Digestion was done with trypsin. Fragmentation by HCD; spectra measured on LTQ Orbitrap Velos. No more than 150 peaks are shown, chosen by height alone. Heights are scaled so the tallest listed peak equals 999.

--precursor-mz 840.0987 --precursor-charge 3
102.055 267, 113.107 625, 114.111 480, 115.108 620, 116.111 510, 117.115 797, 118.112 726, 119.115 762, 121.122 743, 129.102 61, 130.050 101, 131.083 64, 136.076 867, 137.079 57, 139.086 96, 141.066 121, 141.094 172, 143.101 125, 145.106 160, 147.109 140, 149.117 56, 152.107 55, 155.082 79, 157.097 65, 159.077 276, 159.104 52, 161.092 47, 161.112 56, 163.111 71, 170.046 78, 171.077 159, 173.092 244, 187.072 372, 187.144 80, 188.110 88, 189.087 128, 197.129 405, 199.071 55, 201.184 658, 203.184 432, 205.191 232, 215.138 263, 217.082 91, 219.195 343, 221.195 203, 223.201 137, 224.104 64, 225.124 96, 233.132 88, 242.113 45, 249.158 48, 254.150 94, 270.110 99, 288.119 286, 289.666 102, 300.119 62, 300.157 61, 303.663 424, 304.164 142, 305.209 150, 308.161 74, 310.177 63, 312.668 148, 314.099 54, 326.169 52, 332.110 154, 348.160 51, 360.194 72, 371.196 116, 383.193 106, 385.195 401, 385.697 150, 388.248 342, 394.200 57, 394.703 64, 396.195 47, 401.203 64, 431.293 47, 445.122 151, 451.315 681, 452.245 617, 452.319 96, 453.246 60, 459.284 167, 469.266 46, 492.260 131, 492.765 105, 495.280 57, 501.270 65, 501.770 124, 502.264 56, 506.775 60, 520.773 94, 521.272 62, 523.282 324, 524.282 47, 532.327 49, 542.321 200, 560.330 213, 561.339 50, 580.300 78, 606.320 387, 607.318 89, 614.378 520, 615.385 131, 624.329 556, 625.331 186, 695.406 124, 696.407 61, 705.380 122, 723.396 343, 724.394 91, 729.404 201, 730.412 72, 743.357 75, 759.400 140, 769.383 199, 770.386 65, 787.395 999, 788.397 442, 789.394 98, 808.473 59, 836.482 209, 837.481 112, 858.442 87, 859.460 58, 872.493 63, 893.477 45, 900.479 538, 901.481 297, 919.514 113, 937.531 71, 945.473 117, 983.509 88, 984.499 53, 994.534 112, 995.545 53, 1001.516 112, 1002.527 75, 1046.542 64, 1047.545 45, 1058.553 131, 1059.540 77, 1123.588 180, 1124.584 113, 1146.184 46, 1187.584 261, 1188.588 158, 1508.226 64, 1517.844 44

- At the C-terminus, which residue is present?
  K (lysine).

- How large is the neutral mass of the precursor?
  Result 2517.274 Da; calc: (m/z − 1.00728) × 3.

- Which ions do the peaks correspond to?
  451.315 -> y1 +K(+304.21), 614.378 -> y2 +Y, 729.404 -> y3 +D, 858.442 -> y4 +E, 945.473 -> y5 +S, 1046.542 -> y6 +T, 759.400 -> y11^2, 452.245 -> b1 +(+304.21)-M(+15.99), 523.282 -> b2 +A, 624.329 -> b3 +T, 787.395 -> b4 +Y, 900.479 -> b5 +L, 1001.516 -> b6 +T, 1058.553 -> b7 +G, 1187.584 -> b8 +E, 459.284 -> b2-CH4SO, 560.330 -> b3-CH4SO, 606.320 -> b3-H2O, 723.396 -> b4-CH4SO, 769.383 -> b4-H2O, 836.482 -> b5-CH4SO, 937.531 -> b6-CH4SO, 983.509 -> b6-H2O, 994.534 -> b7-CH4SO, 1123.588 -> b8-CH4SO, 495.280 -> a2, 270.110 -> int(TGE-H2O), 288.119 -> int(TGE), 300.157 -> int(GEL), 314.099 -> int(SED-H2O), 332.110 -> int(SED), 401.203 -> int(LTGE), 102.055 -> immonium E, 136.076 -> immonium Y, 305.209 -> tag ion, 113.107 -> reporter ion, 114.111 -> reporter ion, 115.108 -> reporter ion, 116.111 -> reporter ion, 117.115 -> reporter ion, 118.112 -> reporter ion, 119.115 -> reporter ion, 121.122 -> reporter ion, 137.079 -> immonium Y iso1, 452.319 -> y1 iso1, 453.246 -> b1 iso1, 524.282 -> b2 iso1, 561.339 -> b3-CH4SO iso1, 607.318 -> b3-H2O iso1, 615.385 -> y2 iso1, 625.331 -> b3 iso1, 724.394 -> b4-CH4SO iso1, 730.412 -> y3 iso1, 770.386 -> b4-H2O iso1, 788.397 -> b4 iso1, 789.394 -> b4 iso2, 837.481 -> b5-CH4SO iso1, 901.481 -> b5 iso1, 984.499 -> b6-H2O iso1, 995.545 -> b7-CH4SO iso1, 1002.527 -> b6 iso1, 1047.545 -> y6 iso1, 1059.540 -> b7 iso1, 1124.584 -> b8-CH4SO iso1, 1188.588 -> b8 iso1

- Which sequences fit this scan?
  (+304.21)-M(+15.99)ATYLTGELTATSEDYK(+304.21) (confident, 99%)

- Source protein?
  Biogenesis of lysosome-related organelles complex-1 subunit 2 (Bloc1s2, Q32WR5, Rattus norvegicus), residues 48 to 64.

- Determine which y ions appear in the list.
  y1, y2, y3, y4, y5, y6 and y11.

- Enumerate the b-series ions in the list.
  b1, b2, b3, b4, b5, b6, b7 and b8.

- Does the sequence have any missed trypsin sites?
  Missed cleavages: none.